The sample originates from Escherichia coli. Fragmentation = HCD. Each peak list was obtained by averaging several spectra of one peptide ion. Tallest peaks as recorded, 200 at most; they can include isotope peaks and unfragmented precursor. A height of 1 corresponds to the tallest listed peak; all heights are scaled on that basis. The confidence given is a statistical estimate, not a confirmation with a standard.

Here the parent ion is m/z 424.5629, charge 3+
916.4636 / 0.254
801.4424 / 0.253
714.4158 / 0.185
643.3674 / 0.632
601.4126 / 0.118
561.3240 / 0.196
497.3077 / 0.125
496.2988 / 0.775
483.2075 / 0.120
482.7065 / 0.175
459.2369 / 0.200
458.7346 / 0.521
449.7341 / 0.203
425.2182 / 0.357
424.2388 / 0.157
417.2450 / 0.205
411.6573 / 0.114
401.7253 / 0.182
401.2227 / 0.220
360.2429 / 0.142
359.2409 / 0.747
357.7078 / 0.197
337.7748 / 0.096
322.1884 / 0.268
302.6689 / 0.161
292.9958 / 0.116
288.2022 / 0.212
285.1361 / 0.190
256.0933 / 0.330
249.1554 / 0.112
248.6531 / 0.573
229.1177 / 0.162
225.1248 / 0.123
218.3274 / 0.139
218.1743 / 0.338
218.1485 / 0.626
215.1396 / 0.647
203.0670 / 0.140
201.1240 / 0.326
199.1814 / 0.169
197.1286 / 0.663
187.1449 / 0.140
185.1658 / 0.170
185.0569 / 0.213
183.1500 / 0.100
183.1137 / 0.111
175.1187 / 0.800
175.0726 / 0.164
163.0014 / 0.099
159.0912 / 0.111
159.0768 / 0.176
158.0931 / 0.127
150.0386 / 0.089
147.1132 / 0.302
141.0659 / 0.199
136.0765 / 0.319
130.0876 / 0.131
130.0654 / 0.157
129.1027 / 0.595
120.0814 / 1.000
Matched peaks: y1 +R (175.1187); y2 +L (288.2022); y3 +A (359.2409); y4 +H (496.2988); y4^2 (248.6531); y5 +F (643.3674); y5^2 (322.1884); y6^2 +A (357.7078); y7 +S (801.4424); y7^2 (401.2227); y8 +D (916.4636); y8^2 (458.7346); y1-NH3 (158.0931); y8-H2O^2 (449.7341); b2-H2O (225.1248); a2 (215.1396); internal SA-H2O (141.0659); internal SA (159.0768); internal DS-CO (175.0726); internal DS-H2O (185.0569); internal ID-CO (201.1240); internal DS (203.0670); internal ID (229.1177); internal FH (285.1361); Imm-F (120.0814); y4^2 13C (249.1554); y3 13C (360.2429); y7^2 13C (401.7253); y8^2 13C (459.2369); y4 13C (497.3077)
Top candidate: ELIDSAFHALR - 99%
Theoretical neutral mass: 1270.6670 Da
Explained intensity: 60%
From protein: Ribosomal RNA small subunit methyltransferase F (rsmF, P76273)
Residues: 227-237
Order not fixed by the main ion series: E1-I3